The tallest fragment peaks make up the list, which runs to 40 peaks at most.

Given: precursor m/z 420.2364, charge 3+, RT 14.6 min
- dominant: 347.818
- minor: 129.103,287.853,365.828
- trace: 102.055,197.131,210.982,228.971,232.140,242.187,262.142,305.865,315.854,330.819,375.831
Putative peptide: GKQIEAELKDK (0.60)
Measured neutral mass: 1257.687 Da
Annotated peaks: 129.103 y1-H2O | 102.055 Imm-E | 262.142 y2

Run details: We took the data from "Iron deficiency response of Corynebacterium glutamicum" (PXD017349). The sample was obtained from Corynebacterium glutamicum ATCC 13032. Cells disrupted by bead beating; soluble proteins digested in solution with trypsin; ultrafiltered through a 10 kDa filter; nanoLC-MS/MS shotgun (DDA) and SWATH-MS on a TripleTOF 6600. The sample: strain: ATCC 13032; genotype: wild type; material: cells; medium: glucose minimal medium; time: late exponential phase; treatment: regular iron; dose: 36 µM iron. Enzymatic digestion was performed using trypsin. Mass spectrometer used: TripleTOF 6600.